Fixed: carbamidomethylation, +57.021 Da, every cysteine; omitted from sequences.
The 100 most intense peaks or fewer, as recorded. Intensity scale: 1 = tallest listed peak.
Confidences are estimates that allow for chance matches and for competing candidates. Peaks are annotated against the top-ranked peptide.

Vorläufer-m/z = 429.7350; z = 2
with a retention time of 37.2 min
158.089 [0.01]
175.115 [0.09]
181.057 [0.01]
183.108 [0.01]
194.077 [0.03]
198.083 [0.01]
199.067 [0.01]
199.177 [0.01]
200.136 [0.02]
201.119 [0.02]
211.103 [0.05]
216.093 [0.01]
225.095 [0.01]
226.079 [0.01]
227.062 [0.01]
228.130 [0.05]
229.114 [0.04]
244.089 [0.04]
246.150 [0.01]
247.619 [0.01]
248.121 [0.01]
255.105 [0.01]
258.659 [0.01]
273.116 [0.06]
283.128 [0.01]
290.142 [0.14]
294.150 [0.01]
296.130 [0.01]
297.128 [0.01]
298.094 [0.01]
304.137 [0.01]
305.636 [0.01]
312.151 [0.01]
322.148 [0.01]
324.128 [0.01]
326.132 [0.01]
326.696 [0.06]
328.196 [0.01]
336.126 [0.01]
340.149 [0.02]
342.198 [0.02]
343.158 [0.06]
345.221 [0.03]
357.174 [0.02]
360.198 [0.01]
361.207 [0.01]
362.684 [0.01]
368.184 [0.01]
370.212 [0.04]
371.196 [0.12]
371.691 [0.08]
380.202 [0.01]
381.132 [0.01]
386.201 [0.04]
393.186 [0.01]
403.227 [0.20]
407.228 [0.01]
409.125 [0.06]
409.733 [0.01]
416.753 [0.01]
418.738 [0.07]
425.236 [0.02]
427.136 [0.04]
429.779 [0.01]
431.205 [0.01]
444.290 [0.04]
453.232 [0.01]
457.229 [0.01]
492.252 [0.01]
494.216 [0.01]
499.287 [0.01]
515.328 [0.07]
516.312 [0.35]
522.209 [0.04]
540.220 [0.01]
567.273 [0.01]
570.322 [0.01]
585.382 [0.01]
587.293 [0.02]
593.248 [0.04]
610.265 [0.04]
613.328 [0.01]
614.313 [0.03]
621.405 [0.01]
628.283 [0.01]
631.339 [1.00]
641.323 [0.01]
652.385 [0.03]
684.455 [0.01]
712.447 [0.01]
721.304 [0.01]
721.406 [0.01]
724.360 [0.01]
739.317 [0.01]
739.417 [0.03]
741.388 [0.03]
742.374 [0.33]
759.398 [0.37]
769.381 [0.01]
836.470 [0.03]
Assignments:
y1 +R	175.115
y2 +D	290.142
y3 +I	403.227
y4 +L	516.312
y4++	258.659
y5 +D	631.339
y6 +Q	759.398
y6++	380.202
b2 +VQ	228.130
b3 +D	343.158
y1-NH3	158.089
y2-NH3	273.116
y3-NH3	386.201
y4-NH3	499.287
y5-H2O	613.328
y5-NH3	614.313
y6-H2O	741.388
y6-NH3	742.374
y6-H2O++	371.196
y6-NH3++	371.691
b2-NH3	211.103
b3-NH3	326.132
a2	200.136
DLI internal	342.198
QDL internal	357.174
DLID internal	457.229
Putative peptide: VQDLIDR - 0.99
Error: -6.1 ppm | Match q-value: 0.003 | Taxon: Pseudomonas phage | Neutral mass: 857.455 Da

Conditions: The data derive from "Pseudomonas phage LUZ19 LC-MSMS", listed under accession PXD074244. Organism(s): Pseudomonas phage LUZ19. Proteins were subjected to digestion with trypsin. Mass spectrometer: impact II.